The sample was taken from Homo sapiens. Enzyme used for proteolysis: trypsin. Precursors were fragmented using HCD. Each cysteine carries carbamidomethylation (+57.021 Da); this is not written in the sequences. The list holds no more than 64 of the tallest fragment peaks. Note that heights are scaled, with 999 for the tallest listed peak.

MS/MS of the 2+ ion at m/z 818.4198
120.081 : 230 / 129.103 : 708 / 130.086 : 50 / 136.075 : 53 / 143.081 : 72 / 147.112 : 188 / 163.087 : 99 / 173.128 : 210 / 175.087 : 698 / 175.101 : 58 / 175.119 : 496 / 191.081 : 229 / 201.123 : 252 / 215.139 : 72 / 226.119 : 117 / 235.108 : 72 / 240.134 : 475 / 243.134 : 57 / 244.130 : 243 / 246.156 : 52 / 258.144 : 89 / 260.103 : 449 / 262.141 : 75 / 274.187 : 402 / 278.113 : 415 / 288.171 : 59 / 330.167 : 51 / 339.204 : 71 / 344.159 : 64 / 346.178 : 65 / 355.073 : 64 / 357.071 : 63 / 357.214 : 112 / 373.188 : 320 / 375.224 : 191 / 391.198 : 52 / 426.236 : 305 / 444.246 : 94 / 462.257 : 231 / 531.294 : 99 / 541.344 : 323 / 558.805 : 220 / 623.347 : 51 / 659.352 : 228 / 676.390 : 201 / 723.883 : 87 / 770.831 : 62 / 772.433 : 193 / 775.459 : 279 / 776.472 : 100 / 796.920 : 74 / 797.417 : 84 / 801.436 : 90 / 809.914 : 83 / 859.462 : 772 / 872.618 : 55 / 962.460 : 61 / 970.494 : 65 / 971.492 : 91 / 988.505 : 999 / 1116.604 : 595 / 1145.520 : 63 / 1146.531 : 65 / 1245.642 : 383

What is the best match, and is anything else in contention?
1. [Carbamyl]-FSLEKESLQQEVR | 99%

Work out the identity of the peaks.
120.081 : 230 Imm-F / 129.103 : 708 ? / 130.086 : 50 ? / 136.075 : 53 ? / 143.081 : 72 ? / 147.112 : 188 ? / 163.087 : 99 a1 / 173.128 : 210 internal SL-28 / 175.087 : 698 ? / 175.101 : 58 ? / 175.119 : 496 y1 / 191.081 : 229 b1 / 201.123 : 252 internal SL / 215.139 : 72 internal LE-28 / 226.119 : 117 ? / 235.108 : 72 ? / 240.134 : 475 internal EK-18 / 243.134 : 57 internal LE / 244.130 : 243 ? / 246.156 : 52 ? / 258.144 : 89 internal EK / 260.103 : 449 b2-18 / 262.141 : 75 ? / 274.187 : 402 y2 / 278.113 : 415 b2 / 288.171 : 59 ? / 330.167 : 51 internal SLE / 339.204 : 71 ? / 344.159 : 64 ? / 346.178 : 65 ? / 355.073 : 64 ? / 357.071 : 63 ? / 357.214 : 112 ? / 373.188 : 320 b3-18 / 375.224 : 191 ? / 391.198 : 52 b3 / 426.236 : 305 ? / 444.246 : 94 ? / 462.257 : 231 ? / 531.294 : 99 y4 / 541.344 : 323 ? / 558.805 : 220 y9^2 / 623.347 : 51 ? / 659.352 : 228 y5 / 676.390 : 201 ? / 723.883 : 87 ? / 770.831 : 62 ? / 772.433 : 193 y6 / 775.459 : 279 ? / 776.472 : 100 ? / 796.920 : 74 ? / 797.417 : 84 ? / 801.436 : 90 ? / 809.914 : 83 p-17^2 / 859.462 : 772 y7 / 872.618 : 55 ? / 962.460 : 61 ? / 970.494 : 65 y8-18 / 971.492 : 91 ? / 988.505 : 999 y8 / 1116.604 : 595 y9 / 1145.520 : 63 ? / 1146.531 : 65 ? / 1245.642 : 383 y10

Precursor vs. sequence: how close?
-0.8 ppm, based on a calculated m/z of 818.4205.

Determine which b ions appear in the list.
b1, b2 and b3.

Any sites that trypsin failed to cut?
The peptide has 1, after K5.